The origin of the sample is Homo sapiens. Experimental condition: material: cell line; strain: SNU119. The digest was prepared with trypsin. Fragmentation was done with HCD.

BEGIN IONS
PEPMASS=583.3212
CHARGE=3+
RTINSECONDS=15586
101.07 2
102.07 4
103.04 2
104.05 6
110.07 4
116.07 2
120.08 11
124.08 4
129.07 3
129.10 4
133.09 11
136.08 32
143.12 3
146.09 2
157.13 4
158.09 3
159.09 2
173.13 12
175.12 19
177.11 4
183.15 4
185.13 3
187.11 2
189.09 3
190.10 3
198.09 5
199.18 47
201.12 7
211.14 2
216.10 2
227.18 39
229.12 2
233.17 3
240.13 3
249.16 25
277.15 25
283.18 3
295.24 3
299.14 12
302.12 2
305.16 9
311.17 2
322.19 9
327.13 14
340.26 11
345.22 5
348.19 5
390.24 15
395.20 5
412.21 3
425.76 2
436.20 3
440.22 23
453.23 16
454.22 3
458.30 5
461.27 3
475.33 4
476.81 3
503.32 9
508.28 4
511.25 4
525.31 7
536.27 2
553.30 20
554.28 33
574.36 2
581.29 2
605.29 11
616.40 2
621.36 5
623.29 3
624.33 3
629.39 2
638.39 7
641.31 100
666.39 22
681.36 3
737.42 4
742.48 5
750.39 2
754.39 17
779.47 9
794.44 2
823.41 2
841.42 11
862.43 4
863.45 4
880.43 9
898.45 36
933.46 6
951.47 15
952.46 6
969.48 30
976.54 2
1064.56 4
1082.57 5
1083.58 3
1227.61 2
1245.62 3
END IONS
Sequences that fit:
  ILLYYIAGSLSTMFR - 0.99
Modified residues: none; Elemental formula: C83H130N18O21S; Calculated mass: 1746.9379 Da; Species: Homo sapiens; Residues the ladder does not order: none
Annotation: internal AG-28 = 101.07; imm. M = 104.05; imm. F = 120.08; internal AG = 129.07; imm. Y = 136.08; internal IA-28 = 157.13; y(1)-17 = 158.09; internal SL-28 = 173.13; y(1) = 175.12; internal IA = 185.13; internal ST = 189.09; internal AGS-18 = 198.09; a(2) = 199.18; internal SL = 201.12; internal AGS = 216.10; b(2) = 227.18; internal LY-28 = 249.16; internal LY = 277.15; internal YY-28 = 299.14; y(2)-17 = 305.16; y(2) = 322.19; internal YY = 327.13; b(3) = 340.26; internal YIA = 348.19; internal LLY = 390.24; y(7)-18(2+) = 412.21; y(3)-17 = 436.20; internal LYY = 440.22; y(3) = 453.23; a(4) = 475.33; b(4) = 503.32; internal YYIA = 511.25; y(4)-18 = 536.27; internal LLYY = 553.30; y(4) = 554.28; a(5) = 638.39; y(5) = 641.31; b(5) = 666.39; y(6) = 754.39; b(6) = 779.47; y(7)-18 = 823.41; y(7) = 841.42; y(8)-18 = 880.43; y(8) = 898.45; y(9)-18 = 951.47; y(9)-17 = 952.46; y(9) = 969.48; b(9)-18 = 976.54; y(10)-18 = 1064.56; y(10) = 1082.57; y(11) = 1245.62